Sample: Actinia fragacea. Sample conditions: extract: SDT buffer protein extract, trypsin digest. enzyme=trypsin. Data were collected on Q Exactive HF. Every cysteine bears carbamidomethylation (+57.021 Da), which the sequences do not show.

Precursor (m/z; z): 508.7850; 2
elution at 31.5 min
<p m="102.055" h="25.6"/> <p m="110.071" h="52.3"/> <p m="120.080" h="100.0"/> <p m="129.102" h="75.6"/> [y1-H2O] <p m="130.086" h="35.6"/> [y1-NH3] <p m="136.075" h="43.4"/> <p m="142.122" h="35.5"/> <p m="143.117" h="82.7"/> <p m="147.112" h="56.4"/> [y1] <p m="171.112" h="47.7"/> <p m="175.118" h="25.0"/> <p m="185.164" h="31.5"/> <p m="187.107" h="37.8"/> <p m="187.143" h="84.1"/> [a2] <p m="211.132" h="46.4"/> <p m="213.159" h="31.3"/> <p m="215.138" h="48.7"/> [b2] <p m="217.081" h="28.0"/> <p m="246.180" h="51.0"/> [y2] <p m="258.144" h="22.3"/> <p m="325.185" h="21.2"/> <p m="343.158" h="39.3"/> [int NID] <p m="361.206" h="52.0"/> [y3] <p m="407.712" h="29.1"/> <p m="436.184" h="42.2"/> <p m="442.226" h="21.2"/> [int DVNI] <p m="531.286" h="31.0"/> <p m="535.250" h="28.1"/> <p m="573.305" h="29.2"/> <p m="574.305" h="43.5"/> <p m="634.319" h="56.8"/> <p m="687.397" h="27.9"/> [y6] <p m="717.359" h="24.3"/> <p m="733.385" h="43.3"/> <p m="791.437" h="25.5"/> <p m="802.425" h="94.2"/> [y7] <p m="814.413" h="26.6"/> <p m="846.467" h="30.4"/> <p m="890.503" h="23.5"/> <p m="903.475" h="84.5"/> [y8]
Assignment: ITDVNIDVK
P(correct): 99%
Next best: none
Calculated mass: 1015.5550 Da | Error: +0.5 ppm | Matched intensity: 39% | Bonds covered: 6 of 8 | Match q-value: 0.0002 | Observed mass: 1015.555 Da